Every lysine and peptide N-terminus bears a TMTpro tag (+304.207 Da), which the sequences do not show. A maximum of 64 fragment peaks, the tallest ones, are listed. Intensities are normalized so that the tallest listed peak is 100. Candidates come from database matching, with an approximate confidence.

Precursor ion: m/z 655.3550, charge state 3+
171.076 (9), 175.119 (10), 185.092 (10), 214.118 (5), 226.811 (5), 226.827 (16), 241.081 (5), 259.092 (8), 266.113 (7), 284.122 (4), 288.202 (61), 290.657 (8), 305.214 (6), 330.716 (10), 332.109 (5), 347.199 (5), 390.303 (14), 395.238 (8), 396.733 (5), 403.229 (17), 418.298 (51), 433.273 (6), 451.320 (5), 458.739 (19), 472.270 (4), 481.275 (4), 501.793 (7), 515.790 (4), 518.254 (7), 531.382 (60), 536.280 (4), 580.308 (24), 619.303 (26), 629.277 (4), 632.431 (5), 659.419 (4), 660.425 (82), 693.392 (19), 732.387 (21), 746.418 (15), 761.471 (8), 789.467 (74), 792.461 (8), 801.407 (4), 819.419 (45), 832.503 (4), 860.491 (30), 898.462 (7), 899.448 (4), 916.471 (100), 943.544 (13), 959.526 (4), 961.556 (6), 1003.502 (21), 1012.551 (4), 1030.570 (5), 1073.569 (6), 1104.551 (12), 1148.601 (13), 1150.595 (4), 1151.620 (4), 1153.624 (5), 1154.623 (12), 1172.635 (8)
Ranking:
  IIEEATSPSLTDDLR (prob. 0.99)
Molecular formula: C78[13C]7H143N19[15N]2O31 | Calculated monoisotopic mass: 1963.0434 Da | Error: -0.1 ppm | Matched intensity: 72% | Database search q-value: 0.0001 | Source protein: Pyruvate carboxylase (Bd3578, Q6MHG7) | Organism: Bdellovibrio bacteriovorus | Residues whose order the peaks leave open: none
Fragment matches:
| m/z | ion |
|---|---|
| 175.119 | y1 |
| 288.202 | y2 |
| 403.229 | y3 |
| 518.254 | y4 |
| 619.303 | y5 |
| 732.387 | y6 |
| 819.419 | y7 |
| 916.471 | y8 |
| 458.739 | y8 2+ |
| 1003.502 | y9 |
| 1104.551 | y10 |
| 418.298 | b1 |
| 531.382 | b2 |
| 660.425 | b3 |
| 789.467 | b4 |
| 961.556 | b6 |
| 801.407 | y7-H2O |
| 898.462 | y8-H2O |
| 899.448 | y8-NH3 |
| 943.544 | b6-H2O |
| 1030.570 | b7-H2O |
| 390.303 | a1 |
| 632.431 | a3 |
| 761.471 | a4 |
| 185.092 | internal SP |
| 241.081 | internal EE-H2O |
| 259.092 | internal EE |
| 332.109 | internal TDD |
| 629.277 | internal PSLTDD |
| 305.214 | tag ion |
Apparently also in the isolation window: AGM[+15.9949]IVVNVNPLYTPR, charge 3, m/z 655.37; its peaks: b2 433.273, y4 536.280, b3 580.308, b4 693.392, y6 746.418, b5 792.461, y8 959.526, y9 1073.569, y10 1172.635

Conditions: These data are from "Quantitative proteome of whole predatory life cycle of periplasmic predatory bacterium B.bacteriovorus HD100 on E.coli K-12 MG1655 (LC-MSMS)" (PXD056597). Source organism: Bdellovibrio bacteriovorus HD100. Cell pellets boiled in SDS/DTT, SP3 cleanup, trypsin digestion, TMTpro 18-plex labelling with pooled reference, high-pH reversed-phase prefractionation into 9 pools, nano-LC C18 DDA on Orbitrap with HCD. Peptides were produced with trypsin as the protease. Which instrument? Orbitrap Fusion Lumos.